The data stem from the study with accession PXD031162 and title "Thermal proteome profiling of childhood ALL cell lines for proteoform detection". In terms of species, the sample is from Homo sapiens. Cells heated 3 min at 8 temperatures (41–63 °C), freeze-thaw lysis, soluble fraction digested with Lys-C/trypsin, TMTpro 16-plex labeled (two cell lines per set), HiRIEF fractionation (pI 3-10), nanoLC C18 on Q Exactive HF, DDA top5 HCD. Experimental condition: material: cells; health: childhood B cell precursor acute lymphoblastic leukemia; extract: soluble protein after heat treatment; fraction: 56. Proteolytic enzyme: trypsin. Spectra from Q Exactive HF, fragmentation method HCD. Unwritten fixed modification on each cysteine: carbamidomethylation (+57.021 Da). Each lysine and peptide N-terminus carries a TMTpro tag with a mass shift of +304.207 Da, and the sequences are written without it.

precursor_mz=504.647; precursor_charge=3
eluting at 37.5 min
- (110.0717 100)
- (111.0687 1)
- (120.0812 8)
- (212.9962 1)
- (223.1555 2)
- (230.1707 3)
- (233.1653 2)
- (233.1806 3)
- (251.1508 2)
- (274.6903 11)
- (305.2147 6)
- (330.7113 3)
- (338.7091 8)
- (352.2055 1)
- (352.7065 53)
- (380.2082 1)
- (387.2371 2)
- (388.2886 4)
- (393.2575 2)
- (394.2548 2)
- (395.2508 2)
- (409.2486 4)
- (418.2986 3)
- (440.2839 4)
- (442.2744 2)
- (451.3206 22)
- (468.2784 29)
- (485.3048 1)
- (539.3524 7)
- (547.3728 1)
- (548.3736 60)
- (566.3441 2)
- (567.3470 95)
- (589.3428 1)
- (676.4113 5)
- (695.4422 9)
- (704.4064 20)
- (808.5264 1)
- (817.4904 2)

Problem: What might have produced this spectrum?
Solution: YVHLFPK, 0.99

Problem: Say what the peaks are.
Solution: 110.0717 is imm H, 120.0812 is imm F, 223.1555 is internal-HL-CO, 251.1508 is internal-HL, 274.6903 is y2(2+), 305.2147 is cleaved tag, 352.7065 is b3(2+), 409.2486 is b4(2+), 440.2839 is a1, 451.3206 is y1, 468.2784 is b1, 539.3524 is a2, 548.3736 is y2, 567.3470 is b2, 676.4113 is a3, 695.4422 is y3, 704.4064 is b3, 808.5264 is y4, 817.4904 is b4

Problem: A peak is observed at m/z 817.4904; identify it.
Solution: Peak m/z 817.4904 -> b4: the first 4 residues (YVHL), charge 1+.